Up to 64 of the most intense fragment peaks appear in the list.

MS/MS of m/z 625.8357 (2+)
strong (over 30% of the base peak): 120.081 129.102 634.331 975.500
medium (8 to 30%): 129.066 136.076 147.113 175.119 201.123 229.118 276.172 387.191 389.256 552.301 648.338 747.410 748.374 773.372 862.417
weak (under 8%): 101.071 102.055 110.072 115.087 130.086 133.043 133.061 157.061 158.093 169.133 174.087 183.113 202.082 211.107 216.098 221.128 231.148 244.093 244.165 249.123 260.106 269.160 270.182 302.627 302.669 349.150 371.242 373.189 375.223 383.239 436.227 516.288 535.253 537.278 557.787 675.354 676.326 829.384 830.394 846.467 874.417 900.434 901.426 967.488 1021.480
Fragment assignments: immonium F at 120.08 | y1-NH3 at 158.09 | y1 at 175.12 | int TGG at 216.10 | b2 at 276.17 | b3-H2O at 371.24 | b3 at 389.26 | y4 at 436.23 | y5 at 537.28 | y10++ at 552.30 | y6 at 634.33 | y7 at 748.37 | y8 at 862.42 | y9 at 975.50
Candidate peptides:
1) FKLNNPTGGFR (prob. 99%)
Precursor error: +0.1 ppm | Intensity explained: 37% | Bonds covered: 8 of 10 | Taxon: Echinococcus multilocularis | Neutral mass: 1249.657 Da | Residues the ladder does not order: G8-F10
Further peaks fit a co-eluting peptide: GADC(cam)VVLC(cam)VEK (2+, m/z 625.30): b2 at 129.07 | y1 at 147.11 | b3 at 244.09 | y3 at 375.22 | y4 at 535.25 | y5 at 648.34 | y6 at 747.41

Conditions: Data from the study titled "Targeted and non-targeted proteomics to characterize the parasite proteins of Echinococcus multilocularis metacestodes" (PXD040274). The sample analysed here came from Echinococcus multilocularis. Sample conditions: material: metacestode vesicle tissue; method: nanoLC C18, Q Exactive, data-dependent label-free. Enzyme: trypsin. Fragmentation | HCD.